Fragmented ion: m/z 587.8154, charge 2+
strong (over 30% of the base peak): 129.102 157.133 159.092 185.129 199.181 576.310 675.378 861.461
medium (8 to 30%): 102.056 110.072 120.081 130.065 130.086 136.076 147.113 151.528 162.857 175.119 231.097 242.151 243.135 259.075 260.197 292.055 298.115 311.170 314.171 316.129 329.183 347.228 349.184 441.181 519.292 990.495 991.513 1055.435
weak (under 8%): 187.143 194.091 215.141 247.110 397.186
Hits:
1. ALEWVGGISSR (secure)
Molecular formula: C52H83N15O16 | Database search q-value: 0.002 | Measured neutral mass: 1173.616 Da | Stretches of unproven order: A1-L2, G7-I8
Annotated peaks: 576.310 (y6), 157.133 (a2), 185.129 (b2), 675.378 (y7), 861.461 (y8), 159.092 (immonium W), 175.119 (y1), 102.056 (immonium E), 314.171 (b3), 990.495 (y9), 316.129 (int. EW), 519.292 (y5), 349.184 (y3), 243.135 (int. LE), 215.141 (int. LE-CO)

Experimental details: Proteolysis was carried out with trypsin. MS/MS acquired on Q Exactive HF.